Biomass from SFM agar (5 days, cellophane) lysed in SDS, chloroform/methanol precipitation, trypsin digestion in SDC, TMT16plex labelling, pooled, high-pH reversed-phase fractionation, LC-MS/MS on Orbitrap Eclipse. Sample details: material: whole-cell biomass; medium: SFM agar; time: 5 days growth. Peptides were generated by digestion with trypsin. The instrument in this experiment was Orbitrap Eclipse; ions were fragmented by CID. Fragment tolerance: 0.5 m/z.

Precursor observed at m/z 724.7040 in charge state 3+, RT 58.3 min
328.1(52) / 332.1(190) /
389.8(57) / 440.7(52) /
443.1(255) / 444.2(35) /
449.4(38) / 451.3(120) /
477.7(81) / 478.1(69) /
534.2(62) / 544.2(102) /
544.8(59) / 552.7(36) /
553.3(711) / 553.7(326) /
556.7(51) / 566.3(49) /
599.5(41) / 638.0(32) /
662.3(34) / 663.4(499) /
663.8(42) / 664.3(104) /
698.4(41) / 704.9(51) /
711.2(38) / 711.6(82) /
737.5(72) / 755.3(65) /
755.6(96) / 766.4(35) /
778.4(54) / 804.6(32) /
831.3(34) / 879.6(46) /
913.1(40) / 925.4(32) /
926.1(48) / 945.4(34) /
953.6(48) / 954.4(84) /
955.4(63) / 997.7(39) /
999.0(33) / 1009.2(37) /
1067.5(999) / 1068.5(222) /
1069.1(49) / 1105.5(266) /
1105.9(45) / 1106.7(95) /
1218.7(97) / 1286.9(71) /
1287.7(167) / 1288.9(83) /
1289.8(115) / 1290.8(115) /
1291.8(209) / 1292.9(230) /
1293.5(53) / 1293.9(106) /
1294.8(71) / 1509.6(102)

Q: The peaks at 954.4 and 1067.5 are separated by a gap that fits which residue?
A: The spacing of 113.1 matches leucine or isoleucine (L/I), whose residue mass is 113.1.

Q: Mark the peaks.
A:
  332.1 y3^2
  389.8 y4^2
  451.3 y1
  477.7 b6^2
  534.2 b7^2
  544.2 y7-H2O^2
  553.3 y7^2
  566.3 y2
  663.4 y3
  755.6 b11^2
  778.4 y4
  879.6 y5
  954.4 b6
  955.4 b6 13C
  1067.5 b7
  1068.5 b7 13C
  1105.5 y7
  1218.7 y8
  1293.5 b9
  1509.6 b11

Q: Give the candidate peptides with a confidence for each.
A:
  [TMTpro]-ENGYEGLPETDPDK[TMTpro] - 99%

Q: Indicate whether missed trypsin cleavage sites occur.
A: None.

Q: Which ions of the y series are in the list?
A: y1, y2, y3, y4, y5, y7 and y8.

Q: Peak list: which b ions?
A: b6, b7, b9 and b11.